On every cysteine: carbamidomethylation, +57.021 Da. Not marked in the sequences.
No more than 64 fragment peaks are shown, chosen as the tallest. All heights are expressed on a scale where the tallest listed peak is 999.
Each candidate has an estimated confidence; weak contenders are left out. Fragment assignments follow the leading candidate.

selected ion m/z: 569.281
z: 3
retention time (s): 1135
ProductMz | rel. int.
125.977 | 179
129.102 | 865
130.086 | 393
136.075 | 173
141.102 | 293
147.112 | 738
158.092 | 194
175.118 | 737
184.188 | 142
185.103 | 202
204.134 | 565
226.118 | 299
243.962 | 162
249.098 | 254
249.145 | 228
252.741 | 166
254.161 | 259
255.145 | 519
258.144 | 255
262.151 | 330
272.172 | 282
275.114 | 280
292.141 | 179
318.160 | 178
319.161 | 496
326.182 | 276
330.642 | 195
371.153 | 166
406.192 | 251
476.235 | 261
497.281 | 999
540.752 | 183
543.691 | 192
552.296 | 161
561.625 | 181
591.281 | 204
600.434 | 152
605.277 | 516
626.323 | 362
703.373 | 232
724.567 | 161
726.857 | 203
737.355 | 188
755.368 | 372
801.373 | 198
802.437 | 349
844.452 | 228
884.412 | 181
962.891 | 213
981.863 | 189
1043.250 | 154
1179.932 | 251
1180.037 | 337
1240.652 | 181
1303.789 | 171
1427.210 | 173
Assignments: 158.092 y_1-NH3 | 175.118 y_1 | 249.145 y_4(2+) | 254.161 y_2-H2O | 255.145 y_2-NH3 | 272.172 y_2 | 476.235 b_7(2+) | 497.281 y_4 | 540.752 b_8(2+) | 605.277 b_9(2+) | 626.323 y_5 | 737.355 y_6-H2O | 755.368 y_6 | 884.412 y_7
What it could be:
1. (+26)-RRPEEQEEEPQPR [likely]
Neutral mass: 1704.821 Da

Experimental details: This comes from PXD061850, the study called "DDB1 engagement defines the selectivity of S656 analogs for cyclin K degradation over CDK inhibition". The origin of the sample is Homo sapiens. Experimental condition: strain: OCI-AML5; material: cells. Proteins were digested with trypsin. Recorded with HCD fragmentation (instrument: Q Exactive HF).